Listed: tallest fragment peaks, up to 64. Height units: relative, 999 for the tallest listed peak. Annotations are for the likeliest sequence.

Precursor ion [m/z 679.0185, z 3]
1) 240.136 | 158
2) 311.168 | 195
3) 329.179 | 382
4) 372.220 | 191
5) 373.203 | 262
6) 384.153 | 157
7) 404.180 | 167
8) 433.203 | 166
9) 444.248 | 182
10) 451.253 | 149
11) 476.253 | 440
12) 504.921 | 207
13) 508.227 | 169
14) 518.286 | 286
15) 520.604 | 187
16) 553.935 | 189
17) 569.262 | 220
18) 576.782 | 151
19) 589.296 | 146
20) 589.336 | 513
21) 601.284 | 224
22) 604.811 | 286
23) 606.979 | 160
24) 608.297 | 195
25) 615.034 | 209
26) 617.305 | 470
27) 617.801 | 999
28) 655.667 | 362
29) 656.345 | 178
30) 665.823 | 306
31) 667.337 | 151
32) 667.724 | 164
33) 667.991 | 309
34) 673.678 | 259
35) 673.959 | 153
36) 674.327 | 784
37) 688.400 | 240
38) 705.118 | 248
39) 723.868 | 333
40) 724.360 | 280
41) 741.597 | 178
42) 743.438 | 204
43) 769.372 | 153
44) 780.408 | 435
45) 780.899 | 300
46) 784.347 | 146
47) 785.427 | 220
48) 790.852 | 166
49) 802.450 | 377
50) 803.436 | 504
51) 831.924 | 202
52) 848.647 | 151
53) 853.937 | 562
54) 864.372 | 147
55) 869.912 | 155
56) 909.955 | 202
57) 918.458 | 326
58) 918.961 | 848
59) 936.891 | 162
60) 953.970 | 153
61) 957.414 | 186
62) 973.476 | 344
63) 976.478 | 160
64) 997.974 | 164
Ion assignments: {"373.203": "y(3)", "743.438": "y(6)", "372.220": "y(6)^2", "973.476": "y(8)", "617.305": "y(10)^2", "674.327": "y(11)^2", "723.868": "y(12)^2", "780.408": "y(13)^2", "853.937": "y(14)^2", "918.458": "y(15)^2", "329.179": "b(3)", "476.253": "b(4)", "589.336": "b(5)", "688.400": "b(6)", "802.450": "b(7)", "589.296": "b(10)^2", "831.924": "b(14)^2", "608.297": "y(10)-H2O^2", "665.823": "y(11)-NH3^2", "909.955": "y(15)-NH3^2", "311.168": "b(3)-H2O", "785.427": "b(7)-NH3"}
Peptide candidates: {"AKEFIVNPYDDEKLPEK": "99%"}
Mods: none | Calculated mass: 2034.0310 Da | Share of listed intensity explained: 42% | Cleavages seen: 10 of 16 | From protein: Biopolymer transporter ExbD (CE91St7_22830, A0A076IW69) | Position in protein: 91-107 | Taxon: Phocaeicola dorei | Neutral mass: 2034.034 Da | Residues the ladder does not order: A1-K2, P8-Y9, E12-L14, P15-K17

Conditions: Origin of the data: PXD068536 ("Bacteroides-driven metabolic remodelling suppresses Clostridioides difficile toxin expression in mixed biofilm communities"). The biological material was derived from Phocaeicola dorei CL02T00C15. Conditions of this sample: strain: CL02T00C15; medium: SAB+ broth. Peptides were generated by digestion with trypsin. Mass spectrometer: timsTOF Pro.